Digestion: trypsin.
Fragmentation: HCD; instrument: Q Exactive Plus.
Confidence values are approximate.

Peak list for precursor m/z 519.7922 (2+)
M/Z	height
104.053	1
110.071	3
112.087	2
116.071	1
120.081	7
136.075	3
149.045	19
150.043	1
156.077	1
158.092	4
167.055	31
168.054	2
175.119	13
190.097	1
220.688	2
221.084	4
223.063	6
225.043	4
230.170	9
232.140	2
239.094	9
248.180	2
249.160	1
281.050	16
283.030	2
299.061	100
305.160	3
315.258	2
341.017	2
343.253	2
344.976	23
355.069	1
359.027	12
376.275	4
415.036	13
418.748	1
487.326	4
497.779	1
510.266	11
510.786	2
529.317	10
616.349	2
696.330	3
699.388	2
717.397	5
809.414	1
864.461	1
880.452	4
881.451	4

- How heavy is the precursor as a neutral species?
  By the relation M = (m/z − 1.00728) × 2, M is 1037.570 Da.

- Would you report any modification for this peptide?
  Yes, a TMT 6/10/11-plex tag on the N-terminus.

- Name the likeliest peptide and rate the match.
  (+229.16)-IADSTFR, probability 0.98

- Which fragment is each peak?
    112.087 immonium R-NH3
  120.081 immonium F
  158.092 y1-NH3
  175.119 y1
  230.170 tag ion
  305.160 y2-NH3
  315.258 a1
  343.253 b1
  510.266 y4
  510.786 prec-H2O^2
  529.317 b3
  616.349 b4
  696.330 y6
  699.388 b5-H2O
  717.397 b5
  864.461 b6

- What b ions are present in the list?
  b1, b3, b4, b5 and b6.

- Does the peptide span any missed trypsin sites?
  There are none.

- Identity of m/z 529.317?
  m/z 529.317 represents b3, namely the first 3 residues (IAD), charge 1+.

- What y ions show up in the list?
  y1, y4 and y6.